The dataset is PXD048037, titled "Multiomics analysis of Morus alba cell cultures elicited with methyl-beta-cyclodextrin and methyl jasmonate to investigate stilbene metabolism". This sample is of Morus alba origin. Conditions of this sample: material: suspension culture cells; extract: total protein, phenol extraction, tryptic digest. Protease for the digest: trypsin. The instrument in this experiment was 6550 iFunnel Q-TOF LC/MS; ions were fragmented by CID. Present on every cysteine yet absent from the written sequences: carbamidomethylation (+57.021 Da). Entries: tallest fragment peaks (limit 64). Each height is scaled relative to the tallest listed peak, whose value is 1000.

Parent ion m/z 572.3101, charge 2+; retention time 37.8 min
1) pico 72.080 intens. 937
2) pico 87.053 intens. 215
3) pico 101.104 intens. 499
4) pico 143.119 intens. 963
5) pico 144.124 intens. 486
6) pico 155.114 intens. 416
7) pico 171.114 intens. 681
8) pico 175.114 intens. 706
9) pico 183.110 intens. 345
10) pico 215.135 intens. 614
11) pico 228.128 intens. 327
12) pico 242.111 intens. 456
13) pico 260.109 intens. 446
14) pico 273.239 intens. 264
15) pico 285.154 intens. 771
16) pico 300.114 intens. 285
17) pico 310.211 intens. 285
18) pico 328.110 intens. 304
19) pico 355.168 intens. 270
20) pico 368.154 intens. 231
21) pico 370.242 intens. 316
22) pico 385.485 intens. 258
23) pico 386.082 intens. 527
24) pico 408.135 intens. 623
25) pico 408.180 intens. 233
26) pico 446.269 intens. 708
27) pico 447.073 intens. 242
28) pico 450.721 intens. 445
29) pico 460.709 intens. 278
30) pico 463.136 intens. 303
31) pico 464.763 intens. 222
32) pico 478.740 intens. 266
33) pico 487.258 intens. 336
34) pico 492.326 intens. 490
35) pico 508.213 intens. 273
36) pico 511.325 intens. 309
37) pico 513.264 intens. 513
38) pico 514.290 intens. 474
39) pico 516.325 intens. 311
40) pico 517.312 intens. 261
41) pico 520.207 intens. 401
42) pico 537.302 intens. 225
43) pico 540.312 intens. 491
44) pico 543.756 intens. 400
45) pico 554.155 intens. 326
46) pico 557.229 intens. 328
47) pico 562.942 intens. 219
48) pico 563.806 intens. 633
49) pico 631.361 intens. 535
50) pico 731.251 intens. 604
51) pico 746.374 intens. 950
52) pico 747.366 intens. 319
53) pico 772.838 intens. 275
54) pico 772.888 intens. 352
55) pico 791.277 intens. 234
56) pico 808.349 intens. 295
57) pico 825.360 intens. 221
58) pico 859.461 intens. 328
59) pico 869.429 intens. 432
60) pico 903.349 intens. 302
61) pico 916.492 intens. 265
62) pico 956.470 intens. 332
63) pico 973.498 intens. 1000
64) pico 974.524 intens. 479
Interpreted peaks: y4 at 446.269 | y5 +A at 517.312 | y6 +N at 631.361 | y7 +D at 746.374 | y8 +I at 859.461 | y9 +N at 973.498 | y9++ at 487.258 | b2 +AV at 171.114 | b3 +N at 285.154 | b5 +ID at 513.264 | y9-NH3 at 956.470 | y9-NH3++ at 478.740 | a2 at 143.119 | precursor-NH3++ at 563.806 | Imm-V at 72.080
Best candidate: AVNIDNAGTLR
Estimated probability: 0.99
Mods: none | Calculated monoisotopic mass: 1142.6044 Da | Precursor error: +1.1 ppm | Bond coverage: 6 of 10 | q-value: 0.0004 | Precursor neutral mass: 1142.606 Da | Order taken from the database: A1-V2, G8-R11